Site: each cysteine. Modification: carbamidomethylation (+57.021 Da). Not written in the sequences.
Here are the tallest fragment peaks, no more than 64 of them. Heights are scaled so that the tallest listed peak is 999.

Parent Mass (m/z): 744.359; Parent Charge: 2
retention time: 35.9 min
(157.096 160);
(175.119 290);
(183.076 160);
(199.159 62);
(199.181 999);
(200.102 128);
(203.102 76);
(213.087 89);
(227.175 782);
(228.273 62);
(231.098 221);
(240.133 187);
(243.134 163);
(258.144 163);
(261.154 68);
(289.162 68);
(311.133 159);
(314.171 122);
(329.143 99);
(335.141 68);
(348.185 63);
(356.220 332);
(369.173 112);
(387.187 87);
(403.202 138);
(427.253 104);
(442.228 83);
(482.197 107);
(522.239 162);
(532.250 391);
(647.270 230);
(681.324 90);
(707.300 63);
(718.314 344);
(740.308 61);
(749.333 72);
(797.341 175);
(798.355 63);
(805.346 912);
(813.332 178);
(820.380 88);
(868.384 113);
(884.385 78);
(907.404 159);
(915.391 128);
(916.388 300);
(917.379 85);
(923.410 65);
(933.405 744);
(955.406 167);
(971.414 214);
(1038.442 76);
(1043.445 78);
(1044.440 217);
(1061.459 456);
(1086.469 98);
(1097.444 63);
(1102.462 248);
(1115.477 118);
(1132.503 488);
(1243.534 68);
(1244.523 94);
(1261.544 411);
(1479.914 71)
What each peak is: 175.119 -> y1; 199.181 -> a2; 200.102 -> int. AQ; 227.175 -> b2; 243.134 -> int. LE; 289.162 -> y2; 314.171 -> int. LEA; 356.220 -> b3; 403.202 -> y3; 427.253 -> b4; 442.228 -> int. LEAQ; 532.250 -> y4; 647.270 -> y5; 718.314 -> y6; 805.346 -> y7; 915.391 -> y8-18; 916.388 -> y8-17; 933.405 -> y8; 1043.445 -> y9-18; 1044.440 -> y9-17; 1061.459 -> y9; 1115.477 -> y10-17; 1132.503 -> y10; 1243.534 -> y11-18; 1244.523 -> y11-17; 1261.544 -> y11
Rank 1: LLEAQQSADENNR
Conf.: 0.99
Modified residues: none; Explained intensity: 65%; Bond coverage: 11 of 12; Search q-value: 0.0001; Taxon: Bombyx mori; Measured neutral mass: 1486.703 Da; Residues whose order the peaks leave open: none

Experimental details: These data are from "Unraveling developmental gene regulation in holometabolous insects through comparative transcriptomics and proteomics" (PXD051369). The analysed material came from Bombyx mori. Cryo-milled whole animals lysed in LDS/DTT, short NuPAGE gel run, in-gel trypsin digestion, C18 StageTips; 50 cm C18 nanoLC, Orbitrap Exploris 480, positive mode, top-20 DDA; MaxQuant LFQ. The sample: material: whole animal; time: egg, freshly laid (white); stage: egg. The proteins underwent trypsin digestion. Setup: Orbitrap Exploris 480, HCD.